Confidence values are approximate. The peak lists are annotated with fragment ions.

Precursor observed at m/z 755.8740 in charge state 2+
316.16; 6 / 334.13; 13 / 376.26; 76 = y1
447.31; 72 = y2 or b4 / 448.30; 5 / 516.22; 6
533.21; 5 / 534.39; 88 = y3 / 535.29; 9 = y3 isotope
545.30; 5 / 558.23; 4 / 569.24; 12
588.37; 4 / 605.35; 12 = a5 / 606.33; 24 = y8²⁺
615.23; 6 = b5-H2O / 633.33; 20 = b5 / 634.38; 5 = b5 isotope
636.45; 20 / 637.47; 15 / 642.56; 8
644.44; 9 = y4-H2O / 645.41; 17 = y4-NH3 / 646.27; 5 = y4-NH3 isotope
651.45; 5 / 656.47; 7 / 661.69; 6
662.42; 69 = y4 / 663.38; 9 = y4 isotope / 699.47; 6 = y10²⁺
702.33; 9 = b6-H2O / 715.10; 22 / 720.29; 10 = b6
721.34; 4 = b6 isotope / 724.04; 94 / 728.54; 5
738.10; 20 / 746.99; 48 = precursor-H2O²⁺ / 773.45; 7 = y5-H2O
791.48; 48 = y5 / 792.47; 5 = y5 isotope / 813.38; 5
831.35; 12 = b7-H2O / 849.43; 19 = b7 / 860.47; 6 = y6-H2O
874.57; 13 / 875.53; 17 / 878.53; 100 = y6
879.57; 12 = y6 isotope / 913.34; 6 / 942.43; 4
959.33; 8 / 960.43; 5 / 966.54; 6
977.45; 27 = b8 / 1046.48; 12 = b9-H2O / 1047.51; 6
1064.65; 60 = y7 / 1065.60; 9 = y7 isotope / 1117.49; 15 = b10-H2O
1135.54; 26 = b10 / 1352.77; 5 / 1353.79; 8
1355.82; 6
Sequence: LGEM[+15.9949]WSEQSAK[+229.1629]
Reliability: 0.99
Modifications: oxidation on M4 and a TMT 6/10/11-plex tag on K11; Formula: C62[13C]4H104N15[15N]O22S; Monoisotopic mass: 1509.7336 Da; Backbone bonds with an ion: 8 of 10; From protein: High mobility group protein B2 (HMGB2, P26583); Residues: 129-139; Neutral mass: 1509.733 Da; Order not shown by the fragments: G2-E3, S9-A10

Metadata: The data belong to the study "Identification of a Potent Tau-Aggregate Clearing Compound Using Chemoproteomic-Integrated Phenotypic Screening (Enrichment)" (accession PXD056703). Sample species: Homo sapiens. Live SH-SY5Y cells treated with probe (5 µM) ± competitor (25 µM) 30 min; lysis, CuAAC click to biotin-azide, MeOH/CHCl3 precipitation, reduction/alkylation, streptavidin enrichment, on-bead trypsin digestion, TMT labelling, fractionation; Orbitrap Fusion Lumos. Conditions of this sample: strain: SH-SY5Y; material: cell lysate; extract: streptavidin enrichment of probe-labelled proteins. Digestion protease: trypsin. The spectra come from Orbitrap Fusion Lumos, and fragmentation was by CID. Fragment m/z values are accurate only to about 0.5.